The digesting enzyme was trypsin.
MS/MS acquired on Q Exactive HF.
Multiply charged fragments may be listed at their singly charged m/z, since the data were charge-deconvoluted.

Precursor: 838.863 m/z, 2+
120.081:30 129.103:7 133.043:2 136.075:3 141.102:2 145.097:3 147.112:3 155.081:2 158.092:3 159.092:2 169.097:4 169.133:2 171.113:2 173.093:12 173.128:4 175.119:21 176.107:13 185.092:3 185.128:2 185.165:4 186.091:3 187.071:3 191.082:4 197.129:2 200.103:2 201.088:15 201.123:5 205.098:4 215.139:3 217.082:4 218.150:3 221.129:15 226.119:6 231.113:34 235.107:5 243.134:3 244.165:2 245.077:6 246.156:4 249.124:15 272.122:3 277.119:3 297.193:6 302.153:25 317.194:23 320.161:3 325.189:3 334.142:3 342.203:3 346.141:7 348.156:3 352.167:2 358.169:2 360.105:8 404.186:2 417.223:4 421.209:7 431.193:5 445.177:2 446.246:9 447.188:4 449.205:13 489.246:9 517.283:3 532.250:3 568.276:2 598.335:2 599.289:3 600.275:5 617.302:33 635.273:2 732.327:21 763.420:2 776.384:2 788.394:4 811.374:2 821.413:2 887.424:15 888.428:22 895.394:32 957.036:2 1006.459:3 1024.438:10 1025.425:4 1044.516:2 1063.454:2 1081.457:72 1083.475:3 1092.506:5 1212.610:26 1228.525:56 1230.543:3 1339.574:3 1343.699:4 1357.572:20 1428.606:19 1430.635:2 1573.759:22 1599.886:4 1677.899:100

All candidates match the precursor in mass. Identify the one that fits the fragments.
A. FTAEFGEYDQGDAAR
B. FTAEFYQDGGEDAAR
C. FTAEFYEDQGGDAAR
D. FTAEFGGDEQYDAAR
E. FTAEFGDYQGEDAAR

Chosen: A (FTAEFGEYDQGDAAR).

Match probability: 99%
Ion assignments: 120.081 immonium F; 136.075 immonium Y; 145.097 int TA-CO; 155.081 int TA-H2O; 158.092 y1-NH3; 173.093 int TA; 175.119 y1; 187.071 int GE; 201.088 int AE; 205.098 int FG; 221.129 a2; 231.113 b2-H2O; 246.156 y2; 249.124 b2; 277.119 int EF; 302.153 b3-H2O; 317.194 y3; 320.161 b3; 334.142 int EFG; 348.156 int AEF; 421.209 a4; 431.193 b4-H2O; 449.205 b4; 489.246 y5; 599.289 y6-H2O; 600.275 y6-NH3; 617.302 y6; 732.327 y7; 895.394 y8; 1024.438 y9; 1063.454 y10-H2O; 1081.457 y10; 1228.525 y11; 1357.572 y12; 1428.606 y13